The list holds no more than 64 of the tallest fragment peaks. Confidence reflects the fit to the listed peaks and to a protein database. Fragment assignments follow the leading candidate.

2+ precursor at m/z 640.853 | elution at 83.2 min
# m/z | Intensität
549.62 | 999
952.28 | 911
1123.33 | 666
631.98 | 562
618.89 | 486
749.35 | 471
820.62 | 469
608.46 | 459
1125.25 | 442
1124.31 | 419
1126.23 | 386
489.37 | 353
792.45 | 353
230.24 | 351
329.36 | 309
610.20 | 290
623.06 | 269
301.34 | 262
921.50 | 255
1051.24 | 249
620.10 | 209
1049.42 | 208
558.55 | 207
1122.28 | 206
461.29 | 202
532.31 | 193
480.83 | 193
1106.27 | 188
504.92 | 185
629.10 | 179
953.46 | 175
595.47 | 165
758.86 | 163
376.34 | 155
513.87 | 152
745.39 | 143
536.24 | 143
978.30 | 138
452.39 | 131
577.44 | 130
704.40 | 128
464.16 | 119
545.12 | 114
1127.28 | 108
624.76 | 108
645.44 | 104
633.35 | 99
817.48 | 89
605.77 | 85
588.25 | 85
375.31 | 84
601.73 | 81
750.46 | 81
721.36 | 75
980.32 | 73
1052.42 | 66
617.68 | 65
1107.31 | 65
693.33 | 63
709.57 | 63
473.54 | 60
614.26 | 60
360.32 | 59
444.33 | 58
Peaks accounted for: y4 (360.32) | y6 (532.31) | y7 (645.44) | y8 (792.45) | y9 (952.28) | b1 (329.36) | b2 (489.37) | b4 (749.35) | b5 (820.62) | b6 (921.50) | b8 (1049.42) | y5-NH3 (444.33) | a1 (301.34) | a3 (608.46) | a4 (721.36) | y5 or a2 (461.29) | precursor-H2O 2+ (631.98) | b4 isotope (750.46) | y9 isotope (953.46)
Peptide call: (+229.16)-VC(+57.02)FLATGAGR
ID confidence: near certain, 99%
Other possibilities: none close
PTMs: a TMT 6/10/11-plex tag on the N-terminus and carbamidomethylation on C2 | Formula: C53[13C]4H94N15[15N]O15S | Calculated monoisotopic mass: 1279.6910 Da | Backbone bonds with an ion: 7 of 9 | Order not shown by the fragments: G7-A8, G9-R10

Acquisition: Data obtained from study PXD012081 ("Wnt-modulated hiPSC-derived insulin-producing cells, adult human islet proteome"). This sample is of Homo sapiens origin. The sample: run type: fraction series; material: hiPSC-derived pancreatic endocrine cells and adult pancreatic islets (mixed in TMT pool); extract: basic pH reversed-phase peptide fraction. Enzymatic digestion was performed using trypsin. The fragmentation method was CID, and the measurements were made on Orbitrap Fusion. Low-resolution MS/MS; allow 0.5 m/z on fragment masses.